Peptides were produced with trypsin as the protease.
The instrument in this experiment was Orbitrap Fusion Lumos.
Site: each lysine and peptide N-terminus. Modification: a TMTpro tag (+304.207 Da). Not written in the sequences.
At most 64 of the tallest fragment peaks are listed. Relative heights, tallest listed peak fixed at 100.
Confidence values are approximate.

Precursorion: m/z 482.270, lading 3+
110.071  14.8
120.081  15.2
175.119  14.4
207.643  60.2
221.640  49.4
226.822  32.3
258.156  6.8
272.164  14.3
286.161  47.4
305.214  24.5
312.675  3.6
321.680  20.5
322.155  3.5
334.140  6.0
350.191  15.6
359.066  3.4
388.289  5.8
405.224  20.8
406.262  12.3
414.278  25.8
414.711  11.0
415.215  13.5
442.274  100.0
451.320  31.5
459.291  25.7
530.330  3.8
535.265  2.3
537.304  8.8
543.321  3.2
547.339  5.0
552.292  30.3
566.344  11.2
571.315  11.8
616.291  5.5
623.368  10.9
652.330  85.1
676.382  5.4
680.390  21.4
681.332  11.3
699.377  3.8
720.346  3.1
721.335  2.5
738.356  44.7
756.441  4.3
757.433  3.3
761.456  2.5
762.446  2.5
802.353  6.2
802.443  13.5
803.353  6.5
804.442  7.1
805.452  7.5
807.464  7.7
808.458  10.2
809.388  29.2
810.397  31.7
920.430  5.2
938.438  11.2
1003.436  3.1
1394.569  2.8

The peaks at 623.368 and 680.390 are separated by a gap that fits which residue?
With a residue mass of 57.021, glycine (G) matches the gap of 57.022.

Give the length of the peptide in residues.
8 amino acid residues.

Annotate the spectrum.
305.214	intact tag
406.262	b1
451.320	y1
537.304	b2
566.344	y2
623.368	y3
652.330	b3
680.390	y4

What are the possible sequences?
TMDIGGDK
Reliability: firm
Runners-up: n/a

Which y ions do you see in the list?
y1, y2, y3 and y4.

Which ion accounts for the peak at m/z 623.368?
Peak m/z 623.368 -> y3: the last 3 residues (GDK), charge 1+.

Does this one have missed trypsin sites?
None.